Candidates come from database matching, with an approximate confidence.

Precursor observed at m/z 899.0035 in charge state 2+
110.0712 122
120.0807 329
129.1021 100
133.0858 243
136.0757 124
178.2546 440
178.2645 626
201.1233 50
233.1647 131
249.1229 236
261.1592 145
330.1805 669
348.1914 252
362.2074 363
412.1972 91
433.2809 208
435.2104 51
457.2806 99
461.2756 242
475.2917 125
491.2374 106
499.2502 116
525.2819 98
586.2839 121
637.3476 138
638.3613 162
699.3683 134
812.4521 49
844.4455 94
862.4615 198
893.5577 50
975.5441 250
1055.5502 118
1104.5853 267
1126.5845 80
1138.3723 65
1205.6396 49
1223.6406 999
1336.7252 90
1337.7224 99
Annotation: 499.2502 -> y4, 586.2839 -> y5 +S, 699.3683 -> y6 +L, 812.4521 -> y7 +I, 1055.5502 -> y9 +GW, 1126.5845 -> y10 +A, 1223.6406 -> y11 +P, 1336.7252 -> y12 +L, 201.1233 -> b2 +VT, 348.1914 -> b3 +F, 461.2756 -> b4 +L, 1205.6396 -> y11-H2O, 330.1805 -> b3-H2O, 433.2809 -> a4, 233.1647 -> int. FL-CO, 249.1229 -> int. TF, 261.1592 -> int. FL, 362.2074 -> int. TFL, 412.1972 -> int. PAGW, 475.2917 -> int. TFLL, 525.2819 -> int. PAGWI, 638.3613 -> int. PAGWIL, 110.0712 -> imm H, 120.0807 -> imm F, 1337.7224 -> y12 isotope
Leading candidate: VTFLLPAGWILSHLET - 0.99
Modified residues: none; Molecular formula: C87H133N19O22; Calculated mass: 1795.9873 Da; Precursor error: +2.9 ppm; Intensity explained: 64%; Bonds covered: 10 of 15; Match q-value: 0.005; Observed mass: 1795.992 Da; Order not shown by the fragments: V1-T2, G8-W9, H13-T16

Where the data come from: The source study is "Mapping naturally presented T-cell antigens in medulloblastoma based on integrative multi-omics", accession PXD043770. The sample comes from Homo sapiens. Sample conditions: material: brain tumor tissue; clinical group: medulloblastoma; extract: HLA class II immunoprecipitation (Tü39 and L243). These are peptides measured without any protease digest. Fragmentation by HCD; spectra measured on Orbitrap Fusion Lumos.